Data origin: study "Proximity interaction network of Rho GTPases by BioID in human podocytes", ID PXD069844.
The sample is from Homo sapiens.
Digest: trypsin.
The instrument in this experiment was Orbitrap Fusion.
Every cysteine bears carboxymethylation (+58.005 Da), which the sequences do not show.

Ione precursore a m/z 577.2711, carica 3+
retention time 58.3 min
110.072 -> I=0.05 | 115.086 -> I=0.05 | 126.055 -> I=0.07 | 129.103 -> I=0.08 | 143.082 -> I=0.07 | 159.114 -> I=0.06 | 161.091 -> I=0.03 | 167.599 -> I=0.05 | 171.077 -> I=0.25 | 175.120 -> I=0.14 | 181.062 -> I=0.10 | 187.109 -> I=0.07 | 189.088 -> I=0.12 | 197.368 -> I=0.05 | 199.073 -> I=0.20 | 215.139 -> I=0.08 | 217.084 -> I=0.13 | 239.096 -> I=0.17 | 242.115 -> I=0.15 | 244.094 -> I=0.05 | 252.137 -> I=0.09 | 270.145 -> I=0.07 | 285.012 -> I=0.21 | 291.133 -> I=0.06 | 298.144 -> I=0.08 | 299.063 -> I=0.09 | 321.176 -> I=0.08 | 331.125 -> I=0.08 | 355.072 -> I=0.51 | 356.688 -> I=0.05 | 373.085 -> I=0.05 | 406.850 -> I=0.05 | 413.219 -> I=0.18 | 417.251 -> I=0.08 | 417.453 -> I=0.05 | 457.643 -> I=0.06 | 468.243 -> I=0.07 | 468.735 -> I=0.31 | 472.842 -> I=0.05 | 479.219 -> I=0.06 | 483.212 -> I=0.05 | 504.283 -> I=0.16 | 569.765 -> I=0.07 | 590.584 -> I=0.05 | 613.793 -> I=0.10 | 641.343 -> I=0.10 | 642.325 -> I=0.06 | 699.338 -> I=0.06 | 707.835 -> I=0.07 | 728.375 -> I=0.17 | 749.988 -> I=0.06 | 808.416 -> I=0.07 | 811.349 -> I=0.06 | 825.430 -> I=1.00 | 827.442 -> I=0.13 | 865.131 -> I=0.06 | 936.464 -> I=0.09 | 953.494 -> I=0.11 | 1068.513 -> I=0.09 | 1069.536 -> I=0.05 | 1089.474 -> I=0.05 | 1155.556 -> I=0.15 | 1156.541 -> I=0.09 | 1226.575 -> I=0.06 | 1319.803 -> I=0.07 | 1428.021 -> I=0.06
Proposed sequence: ESVSTASDQPSHSLER
Assignment confidence: 0.99
Could also be: -
Modifications: none | Precursor mass error: +0.0 ppm | Explained intensity: 55% | Cleavages seen: 12 of 15 | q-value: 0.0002 | From protein: Partitioning defective 3 homolog (PARD3, Q8TEW0) | Residues: 961-976 | Organism: Homo sapiens | Neutral mass: 1728.791 Da | Order not shown by the fragments: E1-S2, S4-T5, L14-E15
Labelled peaks: 110.07 -> H immonium; 159.11 -> int SV-CO; 175.12 -> y1; 187.11 -> int SV; 189.09 -> a2; 199.07 -> b2-H2O; 217.08 -> b2; 244.09 -> int DQ; 298.14 -> b3-H2O; 321.18 -> y5^2+; 331.13 -> int SDQ; 413.22 -> y7^2+; 417.25 -> y3; 468.24 -> y8-H2O^2+; 468.74 -> y8-NH3^2+; 504.28 -> y4; 569.77 -> y10-NH3^2+; 613.79 -> y11^2+; 641.34 -> y5; 699.34 -> y13-NH3^2+; 707.84 -> y13^2+; 728.38 -> y6; 808.42 -> y7-NH3; 825.43 -> y7; 936.46 -> y8-NH3; 953.49 -> y8; 1068.51 -> y9; 1089.47 -> b11; 1155.56 -> y10; 1226.58 -> y11